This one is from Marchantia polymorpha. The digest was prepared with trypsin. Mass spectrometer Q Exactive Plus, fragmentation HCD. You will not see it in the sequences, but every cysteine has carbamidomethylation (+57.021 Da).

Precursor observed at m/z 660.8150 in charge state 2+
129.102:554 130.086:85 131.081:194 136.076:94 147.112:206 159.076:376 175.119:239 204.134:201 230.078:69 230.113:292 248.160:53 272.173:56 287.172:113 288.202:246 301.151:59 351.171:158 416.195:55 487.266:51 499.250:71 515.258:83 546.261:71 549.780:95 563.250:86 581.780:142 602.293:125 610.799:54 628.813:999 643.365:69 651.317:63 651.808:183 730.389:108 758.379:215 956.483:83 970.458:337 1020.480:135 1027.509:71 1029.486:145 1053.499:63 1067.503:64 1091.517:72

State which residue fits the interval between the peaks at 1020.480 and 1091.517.
Peak-to-peak difference 71.037; matches alanine (A), residue mass 71.037.

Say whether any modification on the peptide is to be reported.
Yes, list oxidation on M11.

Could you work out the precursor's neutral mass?
Result 1319.615 Da; calc: (m/z − 1.00728) × 2.

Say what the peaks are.
147.112,y1 +K
204.134,y2 +G
351.171,y3 +M(ox)
563.250,y5 +PD
1020.480,y9
1091.517,y10 +A
546.261,y10^2
581.780,y11^2 +A
159.076,b2 +SA
230.113,b3 +A
301.151,b4 +A
758.379,b8
970.458,b10 +PD
129.102,y1-H2O
130.086,y1-NH3
287.172,y3-CH4SO
499.250,y5-CH4SO
956.483,y9-CH4SO
549.780,y11-CH4SO^2
1053.499,b11-CH4SO
131.081,a2
730.389,a8
628.813,prec-CH4SO^2
651.808,prec-H2O^2

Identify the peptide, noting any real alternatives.
SAAASDRVPDM(ox)GK, almost certain, 99%

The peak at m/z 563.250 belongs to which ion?
m/z 563.250 is identified as y5, representing the last 5 residues (PDMGK), charge 1+.

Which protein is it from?
plastoquinol--plastocyanin reductase (AXG93_3384s1660, A0A176WH77), residues 52 to 64.

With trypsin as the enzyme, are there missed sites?
1 skipped, after R7.